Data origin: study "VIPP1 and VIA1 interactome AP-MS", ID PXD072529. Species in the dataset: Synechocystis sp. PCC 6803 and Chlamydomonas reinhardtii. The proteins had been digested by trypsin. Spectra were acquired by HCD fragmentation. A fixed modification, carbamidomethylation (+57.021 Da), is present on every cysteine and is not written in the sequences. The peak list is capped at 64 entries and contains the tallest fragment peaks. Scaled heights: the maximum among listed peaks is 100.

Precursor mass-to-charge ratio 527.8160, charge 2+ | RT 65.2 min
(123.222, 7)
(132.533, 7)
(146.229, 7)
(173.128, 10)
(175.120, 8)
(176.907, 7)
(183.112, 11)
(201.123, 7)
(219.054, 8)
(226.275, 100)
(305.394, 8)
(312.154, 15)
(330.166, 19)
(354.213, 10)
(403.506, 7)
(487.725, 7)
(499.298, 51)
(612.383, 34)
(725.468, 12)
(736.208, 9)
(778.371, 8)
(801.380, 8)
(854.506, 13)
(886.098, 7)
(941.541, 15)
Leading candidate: LSELLGAPVR (prob. 0.99)
PTMs: none | Elemental formula: C47H83N13O14 | Calculated monoisotopic mass: 1053.6182 Da | Cleavages seen: 6 of 9 | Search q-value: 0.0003 | Protein match: Protein SirB1 N-terminal domain-containing protein (CHLRE_11g483200v5, A0A2K3D8W6) | Residues: 328-337 | Protein's organism: Chlamydomonas reinhardtii | Precursor neutral mass: 1053.617 Da | Order not fixed by the main ion series: G6-V9
Peak assignments: 173.128 -> a2, 175.120 -> y1, 183.112 -> b2-H2O, 201.123 -> b2, 312.154 -> b3-H2O, 330.166 -> b3, 354.213 -> y3-NH3, 499.298 -> y5, 612.383 -> y6, 725.468 -> y7, 854.506 -> y8, 941.541 -> y9